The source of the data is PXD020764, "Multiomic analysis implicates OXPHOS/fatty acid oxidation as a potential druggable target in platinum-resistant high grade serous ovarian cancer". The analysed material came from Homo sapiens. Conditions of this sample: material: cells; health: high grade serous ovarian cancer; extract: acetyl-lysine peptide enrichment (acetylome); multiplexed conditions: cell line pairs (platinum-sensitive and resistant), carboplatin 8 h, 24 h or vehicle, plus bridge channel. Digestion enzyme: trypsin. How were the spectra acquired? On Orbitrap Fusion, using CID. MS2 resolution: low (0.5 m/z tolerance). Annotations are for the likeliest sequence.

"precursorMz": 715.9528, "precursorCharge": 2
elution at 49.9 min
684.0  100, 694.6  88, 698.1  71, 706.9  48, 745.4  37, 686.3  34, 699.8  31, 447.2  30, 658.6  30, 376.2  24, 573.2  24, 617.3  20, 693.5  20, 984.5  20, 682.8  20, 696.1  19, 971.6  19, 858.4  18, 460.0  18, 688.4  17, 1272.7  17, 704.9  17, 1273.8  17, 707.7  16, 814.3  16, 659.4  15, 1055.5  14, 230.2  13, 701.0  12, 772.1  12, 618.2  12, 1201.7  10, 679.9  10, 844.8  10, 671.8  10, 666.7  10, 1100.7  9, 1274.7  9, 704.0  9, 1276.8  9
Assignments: y_1+ (376.2); y_2+ (447.2); b_3+ (573.2); y_3+ (617.3); b_4+ (686.3); p-H2O++ (706.9); y_4+ (745.4); b_5+ (814.3); y_5+ (858.4); y_6+ (971.6); b_6+ (984.5); b_7+ (1055.5); y_7+ (1100.7)
Peptide call: (+229.16)-TELIQK(+42.01)AK(+229.16)
ID confidence: confident, 99%
Competing matches: -
Modified residues: a TMT 6/10/11-plex tag on the N-terminus, acetylation on K6 and a TMT 6/10/11-plex tag on K8 | Calculated mass: 1429.8910 Da | Cleavages seen: 7 of 7 | Taxon: Homo sapiens | Precursor neutral mass: 1429.891 Da | Order not shown by the fragments: none